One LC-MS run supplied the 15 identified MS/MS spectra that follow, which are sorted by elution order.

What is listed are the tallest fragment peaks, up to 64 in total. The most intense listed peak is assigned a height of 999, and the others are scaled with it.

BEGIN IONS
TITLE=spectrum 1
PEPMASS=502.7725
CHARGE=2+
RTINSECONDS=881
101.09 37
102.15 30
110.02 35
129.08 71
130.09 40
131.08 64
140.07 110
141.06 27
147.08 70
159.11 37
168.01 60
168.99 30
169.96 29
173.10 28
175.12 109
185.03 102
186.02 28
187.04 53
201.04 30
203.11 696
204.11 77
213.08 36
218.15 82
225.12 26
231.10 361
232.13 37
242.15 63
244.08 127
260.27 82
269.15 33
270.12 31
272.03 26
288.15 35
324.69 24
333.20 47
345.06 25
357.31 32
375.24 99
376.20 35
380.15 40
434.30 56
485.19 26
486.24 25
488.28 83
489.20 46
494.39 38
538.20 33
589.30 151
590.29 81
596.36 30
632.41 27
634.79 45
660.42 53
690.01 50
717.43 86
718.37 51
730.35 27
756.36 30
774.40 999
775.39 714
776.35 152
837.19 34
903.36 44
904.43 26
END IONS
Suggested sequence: TEGGATLTVR [high, 99%]
Elemental formula: C41H73N13O16
Calculated mass: 1003.5298 Da
Mass error: +0.6 ppm
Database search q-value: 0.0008
Protein: Myosin-8 (MYH8, P13535)
Residues the ladder does not order: T1-E2, T8-V9
Peak labels:
175.12,y1
203.11,a2
213.08,b2-H2O
231.10,b2
260.27,a3
288.15,b3
345.06,b4
357.31,y3-H2O
375.24,y3
376.20,y3 M+1
488.28,y4
589.30,y5
660.42,y6
717.43,y7
718.37,y7 M+1
756.36,y8-H2O
774.40,y8

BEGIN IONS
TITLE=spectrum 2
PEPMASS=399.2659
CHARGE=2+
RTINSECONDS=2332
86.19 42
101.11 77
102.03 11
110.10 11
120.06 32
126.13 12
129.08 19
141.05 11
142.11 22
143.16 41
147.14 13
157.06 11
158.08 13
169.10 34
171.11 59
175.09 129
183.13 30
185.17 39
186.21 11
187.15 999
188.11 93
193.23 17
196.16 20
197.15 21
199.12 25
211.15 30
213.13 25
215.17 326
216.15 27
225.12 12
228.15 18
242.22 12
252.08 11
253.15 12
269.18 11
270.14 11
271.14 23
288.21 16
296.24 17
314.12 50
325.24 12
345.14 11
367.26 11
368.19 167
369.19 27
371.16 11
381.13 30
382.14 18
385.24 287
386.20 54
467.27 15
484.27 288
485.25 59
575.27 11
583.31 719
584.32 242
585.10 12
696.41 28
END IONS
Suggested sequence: TLVVPLR [high, 99%]
Elemental formula: C37H68N10O9
Calculated mass: 796.5171 Da
Mass error: +0.2 ppm
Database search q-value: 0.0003
Protein: Isoform 12 of Titin (TTN, Q8WZ42-12)
Residues the ladder does not order: P5-L6
Peak labels:
86.19,Imm-L/I
175.09,y1
187.15,a2
197.15,b2-H2O
215.17,b2
271.14,y2-NH3
314.12,b3
368.19,y3-NH3
369.19,y3-NH3 M+1
385.24,y3
386.20,y3 M+1
484.27,y4
485.25,y4 M+1
583.31,y5
584.32,y5 M+1
696.41,y6

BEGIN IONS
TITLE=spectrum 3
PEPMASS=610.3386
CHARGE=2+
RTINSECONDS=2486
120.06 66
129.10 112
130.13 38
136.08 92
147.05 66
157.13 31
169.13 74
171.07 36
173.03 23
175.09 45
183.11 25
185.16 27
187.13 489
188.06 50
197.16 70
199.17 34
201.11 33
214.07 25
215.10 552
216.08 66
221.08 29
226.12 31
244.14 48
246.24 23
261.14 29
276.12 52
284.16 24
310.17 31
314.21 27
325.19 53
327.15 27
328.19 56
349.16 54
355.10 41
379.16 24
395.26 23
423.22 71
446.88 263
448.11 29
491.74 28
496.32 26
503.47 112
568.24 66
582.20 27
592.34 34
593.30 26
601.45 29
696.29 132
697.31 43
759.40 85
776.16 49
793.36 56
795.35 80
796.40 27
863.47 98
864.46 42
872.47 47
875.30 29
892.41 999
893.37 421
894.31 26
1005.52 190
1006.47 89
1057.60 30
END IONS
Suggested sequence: TIIPVQYETR [high, 99%]
Elemental formula: C55H90N14O17
Calculated mass: 1218.6608 Da
Mass error: +1.5 ppm
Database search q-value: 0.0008
Protein: Calpain-3 (CAPN3, P20807)
Residues the ladder does not order: T1-I2, Y7-E8
Peak labels:
136.08,Imm-Y
157.13,y1-H2O
175.09,y1
187.13,a2
197.16,b2-H2O
215.10,b2
276.12,y2
310.17,b3-H2O
328.19,b3
446.88,y7^2
496.32,a5
503.47,y8^2
568.24,y4
696.29,y5
697.31,y5 M+1
795.35,y6
796.40,y6 M+1
892.41,y7
893.37,y7 M+1
1005.52,y8
1006.47,y8 M+1

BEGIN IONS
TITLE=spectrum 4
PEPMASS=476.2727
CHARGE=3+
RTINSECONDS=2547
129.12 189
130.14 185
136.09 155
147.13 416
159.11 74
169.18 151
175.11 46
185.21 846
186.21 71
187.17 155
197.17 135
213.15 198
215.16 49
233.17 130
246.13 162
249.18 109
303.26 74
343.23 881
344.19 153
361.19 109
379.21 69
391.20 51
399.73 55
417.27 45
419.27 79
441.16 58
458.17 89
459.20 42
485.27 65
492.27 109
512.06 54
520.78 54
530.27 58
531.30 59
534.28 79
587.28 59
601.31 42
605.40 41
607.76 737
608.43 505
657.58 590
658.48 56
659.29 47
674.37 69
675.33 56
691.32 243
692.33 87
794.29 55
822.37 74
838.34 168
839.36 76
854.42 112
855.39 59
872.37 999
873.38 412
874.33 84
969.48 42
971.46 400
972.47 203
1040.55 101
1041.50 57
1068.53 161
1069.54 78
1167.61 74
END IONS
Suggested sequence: IVGFRPELGDPVK [high, 99%]
Elemental formula: C66H107N17O18
Calculated mass: 1425.7980 Da
Mass error: -1.2 ppm
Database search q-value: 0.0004
Protein: Protein ATP1B4 (ATP1B4, Q9UN42)
Residues the ladder does not order: G3-F4, E7-G9
Peak labels:
129.12,y1-H2O
147.13,y1
185.21,a2
213.15,b2
246.13,y2
343.23,y3
379.21,y7^2
391.20,b7-H2O^2
417.27,b4
441.16,y4-NH3
458.17,y4
485.27,b9^2
607.76,y11^2
657.58,y12^2
854.42,y8
855.39,y8 M+1
969.48,b9

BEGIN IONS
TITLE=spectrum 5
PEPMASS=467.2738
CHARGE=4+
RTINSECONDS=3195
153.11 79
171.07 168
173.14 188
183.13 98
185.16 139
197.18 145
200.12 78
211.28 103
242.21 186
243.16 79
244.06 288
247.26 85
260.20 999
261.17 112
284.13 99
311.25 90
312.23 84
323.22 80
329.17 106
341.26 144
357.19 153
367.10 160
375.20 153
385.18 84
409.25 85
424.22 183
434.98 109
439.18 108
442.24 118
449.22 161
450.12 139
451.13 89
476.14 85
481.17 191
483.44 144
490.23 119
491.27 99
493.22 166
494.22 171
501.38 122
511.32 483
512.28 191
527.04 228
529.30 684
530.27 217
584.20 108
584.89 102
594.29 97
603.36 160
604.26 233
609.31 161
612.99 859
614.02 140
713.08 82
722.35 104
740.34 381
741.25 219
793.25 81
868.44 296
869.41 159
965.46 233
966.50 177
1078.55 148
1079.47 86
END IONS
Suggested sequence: KVLTSLGDAIKHLDDLK [high, 99%]
Elemental formula: C83H144N22O26
Calculated mass: 1865.0622 Da
Mass error: +2.1 ppm
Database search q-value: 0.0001
Protein: Hemoglobin subunit gamma-2 (HBG2, P69892)
Residues the ladder does not order: K1-L3, A9-I10, L16-K17
Peak labels:
171.07,b3^2
200.12,a2
260.20,y2
323.22,b3-H2O
341.26,b3
357.19,y3-H2O
375.20,y3
424.22,b4-H2O
442.24,b4
490.23,y4
511.32,b5-H2O
527.04,y9^2
529.30,b5
530.27,b5 M+1
584.20,y10^2
603.36,y5
612.99,y11^2
713.08,y13^2
722.35,y6-H2O
740.34,y6
741.25,y6 M+1
868.44,y7

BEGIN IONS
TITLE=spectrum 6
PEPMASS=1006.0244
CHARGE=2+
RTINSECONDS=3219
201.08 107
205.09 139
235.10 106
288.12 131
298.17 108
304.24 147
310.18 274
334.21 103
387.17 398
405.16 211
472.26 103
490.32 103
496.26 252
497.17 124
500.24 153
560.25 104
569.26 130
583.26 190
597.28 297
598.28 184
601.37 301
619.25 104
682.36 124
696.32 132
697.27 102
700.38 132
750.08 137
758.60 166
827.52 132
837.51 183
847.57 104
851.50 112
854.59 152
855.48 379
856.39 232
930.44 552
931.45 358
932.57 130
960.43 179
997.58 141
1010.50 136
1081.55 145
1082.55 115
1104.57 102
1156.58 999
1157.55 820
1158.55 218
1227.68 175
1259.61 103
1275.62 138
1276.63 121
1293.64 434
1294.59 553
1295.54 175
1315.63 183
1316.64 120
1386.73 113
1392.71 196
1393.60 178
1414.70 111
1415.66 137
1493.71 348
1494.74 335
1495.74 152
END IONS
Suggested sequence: FGVTITVHPEPHVTWYK [high, 99%]
Elemental formula: C97H139N23O24
Calculated mass: 2010.0363 Da
Mass error: -1.0 ppm
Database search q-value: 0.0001
Protein: Titin (TTN, Q8WZ42)
Residues the ladder does not order: F1-G2, P9-E10, P11-H12, Y16-K17
Peak labels:
205.09,b2
304.24,b3
310.18,y2
387.17,b4-H2O
405.16,b4
490.32,a5
496.26,y3
500.24,b5-H2O
597.28,y4
601.37,b6-H2O
619.25,b6
696.32,y5
700.38,b7-H2O
758.60,b14^2
827.52,a8
837.51,b8-H2O
851.50,b15^2
854.59,y14^2
855.48,b8
856.39,b8 M+1
930.44,y7
931.45,y7 M+1
1081.55,b10
1082.55,b10 M+1
1156.58,y9
1157.55,y9 M+1
1275.62,y10-H2O
1293.64,y10
1315.63,b12
1316.64,b12 M+1
1386.73,a13
1392.71,y11
1393.60,y11 M+1
1414.70,b13
1493.71,y12
1494.74,y12 M+1

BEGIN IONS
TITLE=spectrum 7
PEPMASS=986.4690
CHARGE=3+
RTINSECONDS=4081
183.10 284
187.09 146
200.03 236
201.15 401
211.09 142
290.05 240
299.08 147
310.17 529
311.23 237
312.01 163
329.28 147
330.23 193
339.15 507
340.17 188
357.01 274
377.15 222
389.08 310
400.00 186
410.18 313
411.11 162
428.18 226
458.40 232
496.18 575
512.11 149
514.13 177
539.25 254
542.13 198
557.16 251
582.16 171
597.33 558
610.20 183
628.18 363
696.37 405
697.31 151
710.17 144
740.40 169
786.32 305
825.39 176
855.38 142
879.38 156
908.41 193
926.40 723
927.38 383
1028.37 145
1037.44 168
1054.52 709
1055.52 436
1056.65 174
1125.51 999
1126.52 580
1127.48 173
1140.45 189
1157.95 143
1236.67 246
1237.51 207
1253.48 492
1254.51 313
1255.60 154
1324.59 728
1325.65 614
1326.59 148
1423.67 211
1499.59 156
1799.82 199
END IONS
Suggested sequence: EVQAEAGTSATLSC(cam)EVAQAQTEVTWYK [high, 99%]
Elemental formula: C126H197N33O47S
Calculated mass: 2956.3760 Da
Mass error: +3.1 ppm
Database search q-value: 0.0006
Protein: Obscurin (OBSCN, Q5VST9)
Residues the ladder does not order: E1-Q3, G7-T8, S9-L12, S13-E15, Y26-K27
Peak labels:
201.15,a2
211.09,b2-H2O
299.08,y4^2
310.17,y2
339.15,b3-H2O
357.01,b3
410.18,b4-H2O
428.18,b4
496.18,y3
539.25,b5-H2O
557.16,b5
597.33,y4
610.20,b6-H2O
628.18,b6
696.37,y5
697.31,y5 M+1
786.32,b8
825.39,y6
855.38,b9-H2O
926.40,y7
927.38,y7 M+1
1028.37,b11-NH3
1037.44,y8-NH3
1054.52,y8
1055.52,y8 M+1
1125.51,y9
1126.52,y9 M+1
1140.45,b12-H2O
1253.48,y10
1254.51,y10 M+1
1324.59,y11
1325.65,y11 M+1
1423.67,y12
1799.82,y15

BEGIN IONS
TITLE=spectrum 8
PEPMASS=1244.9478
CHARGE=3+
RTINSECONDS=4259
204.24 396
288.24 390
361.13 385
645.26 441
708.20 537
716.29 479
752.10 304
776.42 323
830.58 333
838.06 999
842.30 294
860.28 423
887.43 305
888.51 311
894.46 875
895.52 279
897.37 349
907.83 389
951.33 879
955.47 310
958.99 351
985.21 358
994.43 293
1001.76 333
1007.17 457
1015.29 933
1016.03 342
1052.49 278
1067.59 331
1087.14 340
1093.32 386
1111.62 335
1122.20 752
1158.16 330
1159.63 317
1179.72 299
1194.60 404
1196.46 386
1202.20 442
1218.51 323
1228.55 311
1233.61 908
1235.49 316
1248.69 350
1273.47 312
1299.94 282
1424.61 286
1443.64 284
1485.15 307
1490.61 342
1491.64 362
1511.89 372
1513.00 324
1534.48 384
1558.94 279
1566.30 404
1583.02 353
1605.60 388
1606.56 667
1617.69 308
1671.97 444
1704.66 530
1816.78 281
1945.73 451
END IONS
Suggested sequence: KPLNFQNLPEHLDQLLQVDNEEEESQGQVEGR [fairly high, 90%]
Elemental formula: C159H250N46O58
Calculated mass: 3731.8027 Da
Mass error: +5.0 ppm
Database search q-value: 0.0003
Protein: E3 ubiquitin-protein ligase RNF123 (RNF123, Q5XPI4)
Residues the ladder does not order: P2-L8, E10-L12, D13-Q14, N20-E24, S25-Q26, G27-V29, E30-R32
Peak labels:
361.13,y3
645.26,y6
716.29,b12^2
838.06,b14^2
842.30,b7 or y8-H2O
860.28,y8
894.46,b15^2 or y23^3
951.33,b16^2
955.47,b8
1015.29,b17^2
1052.49,b9
1122.20,b19^2
1202.20,y31^3
1299.94,b22-NH3^2
1490.61,y13
1491.64,y13 M+1
1558.94,y27-NH3^2
1605.60,y14
1704.66,y15
1945.73,y17

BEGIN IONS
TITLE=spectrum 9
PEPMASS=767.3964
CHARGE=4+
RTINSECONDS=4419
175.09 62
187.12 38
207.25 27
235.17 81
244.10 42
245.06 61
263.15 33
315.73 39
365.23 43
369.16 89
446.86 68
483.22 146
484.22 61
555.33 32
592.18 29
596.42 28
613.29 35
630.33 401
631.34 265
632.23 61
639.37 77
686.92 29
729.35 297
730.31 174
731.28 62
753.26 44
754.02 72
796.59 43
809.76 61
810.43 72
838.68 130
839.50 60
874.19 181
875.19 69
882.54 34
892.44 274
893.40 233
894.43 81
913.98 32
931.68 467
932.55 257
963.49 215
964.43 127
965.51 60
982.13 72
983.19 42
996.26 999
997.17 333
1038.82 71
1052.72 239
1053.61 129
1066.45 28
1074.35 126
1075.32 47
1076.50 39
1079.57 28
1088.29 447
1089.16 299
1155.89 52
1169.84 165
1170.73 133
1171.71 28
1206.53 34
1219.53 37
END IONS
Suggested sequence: VGWARPELRPDVELGADELAYVFNGHR [high, 99%]
Elemental formula: C138H208N40O40
Calculated mass: 3065.5472 Da
Mass error: +3.0 ppm
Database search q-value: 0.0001
Protein: Ryanodine receptor 1 (RYR1, P21817)
Residues the ladder does not order: V1-G15, G25-H26
Peak labels:
175.09,y1
315.73,y5^2
365.23,y6^2
369.16,y3
483.22,y4
484.22,y4 M+1
613.29,y5-NH3
630.33,y5
729.35,y6
730.31,y6 M+1
838.68,b15^2
874.19,b16^2
892.44,y7
931.68,b17^2
963.49,y8
964.43,y8 M+1
996.26,b18^2
1052.72,b19^2
1088.29,b20^2
1169.84,b21^2

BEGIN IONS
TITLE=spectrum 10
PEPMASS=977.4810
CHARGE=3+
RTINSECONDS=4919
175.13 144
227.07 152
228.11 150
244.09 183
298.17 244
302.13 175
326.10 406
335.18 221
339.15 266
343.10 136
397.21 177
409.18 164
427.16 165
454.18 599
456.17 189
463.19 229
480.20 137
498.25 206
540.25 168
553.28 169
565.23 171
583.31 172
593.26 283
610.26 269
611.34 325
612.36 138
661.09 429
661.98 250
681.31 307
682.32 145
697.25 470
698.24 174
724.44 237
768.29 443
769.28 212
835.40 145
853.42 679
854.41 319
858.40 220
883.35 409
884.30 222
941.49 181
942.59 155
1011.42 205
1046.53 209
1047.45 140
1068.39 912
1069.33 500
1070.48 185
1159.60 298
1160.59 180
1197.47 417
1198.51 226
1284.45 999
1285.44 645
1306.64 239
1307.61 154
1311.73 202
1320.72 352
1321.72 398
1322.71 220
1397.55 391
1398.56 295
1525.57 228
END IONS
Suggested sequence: APEVTILEPLQDVQLSEGQDASFQC(cam)R [high, 99%]
Elemental formula: C125H200N34O45S
Calculated mass: 2929.4128 Da
Mass error: +2.9 ppm
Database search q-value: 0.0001
Protein: Obscurin (OBSCN, Q5VST9)
Residues the ladder does not order: A1-E3, P9-D12
Peak labels:
175.13,y1
298.17,b3
335.18,y2
397.21,b4
427.16,b8^2
463.19,y3
480.20,b5-H2O
498.25,b5
583.31,a6
593.26,b6-H2O or y4-NH3
610.26,y4
611.34,b6
612.36,b6 M+1
697.25,y5
698.24,y5 M+1
724.44,b7
768.29,y6
769.28,y6 M+1
835.40,b8-H2O
853.42,b8
854.41,b8 M+1
858.40,b16-H2O^2
883.35,y7
884.30,y7 M+1
1011.42,y8
1068.39,y9
1069.33,y9 M+1
1197.47,y10
1198.51,y10 M+1
1284.45,y11
1285.44,y11 M+1
1306.64,b12
1307.61,b12 M+1
1397.55,y12
1398.56,y12 M+1
1525.57,y13

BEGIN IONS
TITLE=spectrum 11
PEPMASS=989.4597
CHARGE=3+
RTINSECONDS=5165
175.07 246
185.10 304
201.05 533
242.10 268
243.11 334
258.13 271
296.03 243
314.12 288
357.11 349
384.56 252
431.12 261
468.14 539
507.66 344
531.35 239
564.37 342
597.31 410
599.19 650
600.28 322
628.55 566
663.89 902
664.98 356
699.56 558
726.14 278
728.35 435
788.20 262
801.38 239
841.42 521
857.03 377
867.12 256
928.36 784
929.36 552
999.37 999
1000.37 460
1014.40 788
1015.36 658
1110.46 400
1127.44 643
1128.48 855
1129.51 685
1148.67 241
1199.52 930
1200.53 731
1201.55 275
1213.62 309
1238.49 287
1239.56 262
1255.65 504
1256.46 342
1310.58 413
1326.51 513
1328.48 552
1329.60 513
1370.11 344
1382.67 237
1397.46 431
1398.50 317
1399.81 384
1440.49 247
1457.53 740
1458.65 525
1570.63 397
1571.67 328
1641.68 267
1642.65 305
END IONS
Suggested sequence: QLDHEKSELQTSLEEAEASLEHEEGK [fairly high, 90%]
Elemental formula: C123H196N34O51
Calculated mass: 2965.3789 Da
Mass error: -7.3 ppm
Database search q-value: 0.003
Protein: Myosin-4 (MYH4, Q9Y623)
Residues the ladder does not order: Q1-L2, H4-S12, H22-K26
Peak labels:
242.10,b2
357.11,b3
599.19,y5
600.28,y5 M+1
728.35,y6
841.42,y7
928.36,y8
929.36,y8 M+1
999.37,y9
1128.48,y10
1129.51,y10 M+1
1199.52,y11
1200.53,y11 M+1
1328.48,y12
1329.60,y12 M+1
1440.49,y13-NH3
1457.53,y13
1458.65,y13 M+1
1570.63,y14
1571.67,y14 M+1

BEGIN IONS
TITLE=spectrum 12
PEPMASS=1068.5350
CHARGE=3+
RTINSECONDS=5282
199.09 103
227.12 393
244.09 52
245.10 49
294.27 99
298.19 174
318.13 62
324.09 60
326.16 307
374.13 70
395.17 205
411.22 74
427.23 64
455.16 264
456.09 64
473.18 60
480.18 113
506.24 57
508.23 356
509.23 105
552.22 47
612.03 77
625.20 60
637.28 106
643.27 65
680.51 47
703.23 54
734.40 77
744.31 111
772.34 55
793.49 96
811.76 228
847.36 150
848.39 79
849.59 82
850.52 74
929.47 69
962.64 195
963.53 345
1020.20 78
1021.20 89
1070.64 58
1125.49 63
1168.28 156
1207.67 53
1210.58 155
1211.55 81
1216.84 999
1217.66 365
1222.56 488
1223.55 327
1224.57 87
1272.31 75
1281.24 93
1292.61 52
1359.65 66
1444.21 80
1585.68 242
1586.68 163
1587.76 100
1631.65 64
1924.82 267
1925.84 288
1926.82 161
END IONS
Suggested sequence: GIFPEVEPPEAIPEIPEHPPTEEFEVFK [fairly high, 90%]
Elemental formula: C151H219N31O46
Calculated mass: 3202.5750 Da
Mass error: +2.5 ppm
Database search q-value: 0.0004
Protein: Isoform 12 of Titin (TTN, Q8WZ42-12)
Residues the ladder does not order: G1-F3, P4-V6, P9-I12, P13-I15, P16-E17, P20-V26, F27-K28
Peak labels:
294.27,y2
318.13,b3
612.03,y10^2
625.20,b6-H2O
643.27,b6
680.51,y11^2
744.31,b14-H2O^2 or a7
772.34,b7
793.49,y13^2
811.76,y21^3
849.59,b16-H2O^2 or y14^2
962.64,y16^2 or y25^3
1125.49,y9
1168.28,y20^2
1207.67,y21-H2O^2
1216.84,y21^2
1222.56,y10
1223.55,y10 M+1
1272.31,y22-H2O^2
1281.24,y22^2
1359.65,y11
1585.68,y13
1586.68,y13 M+1
1924.82,y16
1925.84,y16 M+1

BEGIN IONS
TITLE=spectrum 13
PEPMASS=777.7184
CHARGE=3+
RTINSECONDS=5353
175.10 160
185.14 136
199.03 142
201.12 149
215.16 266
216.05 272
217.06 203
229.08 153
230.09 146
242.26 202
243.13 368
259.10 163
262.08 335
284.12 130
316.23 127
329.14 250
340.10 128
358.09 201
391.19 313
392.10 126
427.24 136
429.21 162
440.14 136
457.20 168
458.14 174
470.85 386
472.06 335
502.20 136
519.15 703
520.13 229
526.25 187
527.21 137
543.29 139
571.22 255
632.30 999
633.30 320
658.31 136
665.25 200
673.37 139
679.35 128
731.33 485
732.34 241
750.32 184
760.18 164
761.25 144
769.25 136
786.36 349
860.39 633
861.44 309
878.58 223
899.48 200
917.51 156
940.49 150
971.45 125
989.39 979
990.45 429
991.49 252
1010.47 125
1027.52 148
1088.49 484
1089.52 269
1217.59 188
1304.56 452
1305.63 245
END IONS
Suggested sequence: LENDVSQLQSEVEEVIQESR [high, 99%]
Elemental formula: C96H159N27O40
Calculated mass: 2330.1238 Da
Mass error: +4.1 ppm
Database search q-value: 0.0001
Protein: Myosin-8 (MYH8, P13535)
Residues the ladder does not order: L1-E2, N3-V5
Peak labels:
175.10,y1
215.16,a2
243.13,b2
262.08,y2
329.14,a3
340.10,b3-NH3
391.19,y3
502.20,y4-NH3
519.15,y4
520.13,y4 M+1
571.22,b5
632.30,y5
633.30,y5 M+1
658.31,b6
731.33,y6
732.34,y6 M+1
769.25,b7-NH3
786.36,b7
860.39,y7
861.44,y7 M+1
899.48,b8
971.45,y8-H2O or b17^2
989.39,y8
990.45,y8 M+1
1010.47,b9-NH3
1027.52,b9
1088.49,y9
1089.52,y9 M+1
1217.59,y10
1304.56,y11
1305.63,y11 M+1

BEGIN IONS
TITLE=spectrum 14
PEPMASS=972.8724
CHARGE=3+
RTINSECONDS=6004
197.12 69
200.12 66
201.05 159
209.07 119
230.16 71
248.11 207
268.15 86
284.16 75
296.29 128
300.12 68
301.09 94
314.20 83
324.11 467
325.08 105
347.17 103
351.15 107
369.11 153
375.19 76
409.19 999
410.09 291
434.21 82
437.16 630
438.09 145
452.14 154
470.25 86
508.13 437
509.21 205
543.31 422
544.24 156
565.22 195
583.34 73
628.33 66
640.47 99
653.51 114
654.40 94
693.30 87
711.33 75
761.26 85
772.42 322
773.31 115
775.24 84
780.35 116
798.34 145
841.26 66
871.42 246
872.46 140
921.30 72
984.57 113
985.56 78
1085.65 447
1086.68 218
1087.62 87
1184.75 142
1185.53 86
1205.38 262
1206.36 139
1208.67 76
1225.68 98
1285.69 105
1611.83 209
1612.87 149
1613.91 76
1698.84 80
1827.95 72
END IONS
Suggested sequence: (pyro)-QPDLAPGLTTIGASPTQTVTLVTQPVVTK [high, 99%]
Elemental formula: C130H218N32O43
Calculated mass: 2915.5856 Da
Mass error: +3.4 ppm
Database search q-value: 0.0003
Protein: Dystrophin (DMD, P11532)
Residues the ladder does not order: Q1-P2, P6-L8, T9-A13, P15-Q17, T23-Q24, P25-V26, T28-K29
Peak labels:
209.07,b2
230.16,y2-H2O
248.11,y2
324.11,b3
347.17,y3
409.19,a4
437.16,b4
438.09,b4 M+1
508.13,b5
543.31,y5
544.24,y5 M+1
653.51,b14^2
693.30,b15-H2O^2 or b15-NH3^2
772.42,y7
773.31,y7 M+1
775.24,b8
871.42,y8
872.46,y8 M+1
984.57,y9
985.56,y9 M+1
1085.65,y10
1086.68,y10 M+1
1184.75,y11
1205.38,y24^2
1285.69,y12
1611.83,y15
1612.87,y15 M+1
1698.84,y16

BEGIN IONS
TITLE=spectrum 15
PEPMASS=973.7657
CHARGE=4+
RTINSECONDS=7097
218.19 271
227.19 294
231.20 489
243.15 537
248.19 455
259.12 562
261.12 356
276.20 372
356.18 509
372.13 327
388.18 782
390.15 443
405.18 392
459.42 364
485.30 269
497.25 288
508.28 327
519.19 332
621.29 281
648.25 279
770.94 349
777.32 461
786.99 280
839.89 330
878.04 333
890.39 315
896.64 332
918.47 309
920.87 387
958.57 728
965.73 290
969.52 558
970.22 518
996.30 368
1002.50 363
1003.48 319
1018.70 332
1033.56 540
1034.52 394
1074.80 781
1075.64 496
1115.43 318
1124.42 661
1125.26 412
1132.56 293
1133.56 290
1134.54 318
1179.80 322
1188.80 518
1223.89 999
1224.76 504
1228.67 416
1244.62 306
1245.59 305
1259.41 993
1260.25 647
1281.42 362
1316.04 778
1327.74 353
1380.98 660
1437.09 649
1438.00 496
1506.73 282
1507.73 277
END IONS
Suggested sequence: QFEMEELILELAAQVLEDKGVGFGLVDSEKDAAVAK [fairly high, 90%]
Elemental formula: C173H279N41O58S
Calculated mass: 3890.9863 Da
Mass error: +12.2 ppm
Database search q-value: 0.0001
Protein: Calsequestrin-1 (CASQ1, P31415)
Residues the ladder does not order: Q1-F2, M4-I8, L9-E10, A13-Q14, L16-V21, G22-L25, S28-D31, A33-V34, A35-K36
Peak labels:
218.19,y2
248.19,a2
276.20,b2
388.18,y4
405.18,b3
459.42,y5
648.25,b5-NH3
839.89,y25^3
918.47,y9
958.57,y28^3
969.52,prec-H2O^4
1033.56,y10
1034.52,y10 M+1
1074.80,y21^2
1124.42,y22^2
1132.56,y11
1223.89,y24^2
1259.41,y25^2
1316.04,y26^2
1380.98,b25^2
1437.09,y28^2
1506.73,y15
1507.73,y15 M+1

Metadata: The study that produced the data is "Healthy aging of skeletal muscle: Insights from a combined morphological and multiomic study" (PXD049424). Material from Homo sapiens was analysed. Label-free proteomic profiling of healthy human skeletal muscle biopsies from two groups, to describe molecular differences in muscle under physiological conditions. The proteomes of the two groups were compared as part of a combined morphological, transcriptomic and proteomic study. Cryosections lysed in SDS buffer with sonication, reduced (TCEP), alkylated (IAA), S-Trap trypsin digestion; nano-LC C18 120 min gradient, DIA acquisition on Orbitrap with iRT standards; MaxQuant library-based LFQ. Recorded for this sample: material: skeletal muscle biopsy; clinical group: healthy (no neuromuscular disorder); extract: whole tissue protein lysate, tryptic digest. For digestion, trypsin was used. The instrument in this experiment was Orbitrap Fusion Lumos; ions were fragmented by HCD. Expect fragment mass errors of up to 0.5 m/z.